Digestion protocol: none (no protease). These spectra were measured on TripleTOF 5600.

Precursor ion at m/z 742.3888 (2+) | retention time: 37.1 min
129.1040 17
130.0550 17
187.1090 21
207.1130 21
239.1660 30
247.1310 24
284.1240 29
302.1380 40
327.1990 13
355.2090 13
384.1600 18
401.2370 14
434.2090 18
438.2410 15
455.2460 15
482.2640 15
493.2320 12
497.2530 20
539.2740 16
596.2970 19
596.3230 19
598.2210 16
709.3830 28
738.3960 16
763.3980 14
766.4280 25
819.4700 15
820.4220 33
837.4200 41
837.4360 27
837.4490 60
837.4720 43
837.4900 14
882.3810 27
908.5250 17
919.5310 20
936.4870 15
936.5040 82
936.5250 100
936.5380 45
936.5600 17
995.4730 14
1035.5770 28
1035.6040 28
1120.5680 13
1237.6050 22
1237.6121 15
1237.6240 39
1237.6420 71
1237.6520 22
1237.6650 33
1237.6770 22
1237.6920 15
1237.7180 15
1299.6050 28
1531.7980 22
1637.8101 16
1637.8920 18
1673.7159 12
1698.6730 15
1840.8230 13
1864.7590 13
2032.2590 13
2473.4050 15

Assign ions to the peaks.
mz,ion
247.13,y2
482.26,b5
596.30,b6
709.38,b7
837.45,b9
936.53,b10
1035.58,b11
1237.64,b13
820.42,b9-17
908.53,a10

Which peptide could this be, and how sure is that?
VPDGLNLGAVVSDVE (0.99)

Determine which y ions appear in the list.
y2.